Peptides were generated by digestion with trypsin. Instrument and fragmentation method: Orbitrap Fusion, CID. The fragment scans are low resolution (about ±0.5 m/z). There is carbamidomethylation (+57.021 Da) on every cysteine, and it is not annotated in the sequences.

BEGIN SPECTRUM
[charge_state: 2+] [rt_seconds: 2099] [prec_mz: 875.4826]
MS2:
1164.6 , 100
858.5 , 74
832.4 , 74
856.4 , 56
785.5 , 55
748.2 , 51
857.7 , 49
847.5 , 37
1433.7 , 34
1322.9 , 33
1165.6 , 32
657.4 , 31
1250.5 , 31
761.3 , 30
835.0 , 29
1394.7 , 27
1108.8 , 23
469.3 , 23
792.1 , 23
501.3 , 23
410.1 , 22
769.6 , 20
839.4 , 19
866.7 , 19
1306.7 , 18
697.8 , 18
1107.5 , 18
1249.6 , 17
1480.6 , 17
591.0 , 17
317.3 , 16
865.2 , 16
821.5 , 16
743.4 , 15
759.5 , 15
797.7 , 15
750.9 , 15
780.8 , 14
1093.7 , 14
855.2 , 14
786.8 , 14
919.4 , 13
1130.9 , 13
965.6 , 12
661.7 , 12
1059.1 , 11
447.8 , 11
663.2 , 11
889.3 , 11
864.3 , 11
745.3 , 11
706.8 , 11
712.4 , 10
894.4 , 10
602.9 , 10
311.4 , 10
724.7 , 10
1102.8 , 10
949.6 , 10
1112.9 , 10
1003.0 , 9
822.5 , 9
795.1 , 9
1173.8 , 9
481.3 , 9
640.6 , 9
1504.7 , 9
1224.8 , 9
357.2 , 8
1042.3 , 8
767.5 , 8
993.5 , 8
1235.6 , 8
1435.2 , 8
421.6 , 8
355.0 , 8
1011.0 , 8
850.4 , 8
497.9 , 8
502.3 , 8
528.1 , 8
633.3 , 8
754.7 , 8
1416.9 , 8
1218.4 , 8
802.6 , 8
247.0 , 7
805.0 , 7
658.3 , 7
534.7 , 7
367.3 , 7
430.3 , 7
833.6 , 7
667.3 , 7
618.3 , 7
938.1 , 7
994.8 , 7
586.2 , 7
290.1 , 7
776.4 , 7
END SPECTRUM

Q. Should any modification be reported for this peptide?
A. Modifications to report: none.

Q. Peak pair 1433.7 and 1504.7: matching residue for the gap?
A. With a residue mass of 71.0, alanine (A) matches the gap of 71.0.

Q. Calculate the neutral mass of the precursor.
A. It comes to 1748.951 Da, via (m/z − 1.00728) × 2.

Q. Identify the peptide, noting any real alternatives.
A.
1. GVVTASAGNHAQGVALAAR, probability 0.99

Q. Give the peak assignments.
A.
ion	m/z
y3	317.3
b4	357.2
b5-H2O	410.1
y4	430.3
y5	501.3
y5 iso1	502.3
b7	586.2
y13²⁺	618.3
y7	657.4
y7 iso1	658.3
y16²⁺	748.2
y8-H2O	767.5
y8	785.5
y9	856.4
precursor-H2O²⁺	866.7
b10	894.4
y10	993.5
b12	1093.7
y11	1107.5
y12	1164.6
y12 iso1	1165.6
y13	1235.6
b14	1249.6
y14	1322.9
b16	1433.7
b17	1504.7

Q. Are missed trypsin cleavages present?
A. None were missed.

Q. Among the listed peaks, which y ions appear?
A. y3, y4, y5, y7, y8, y9, y10, y11, y12, y13, y14 and y16.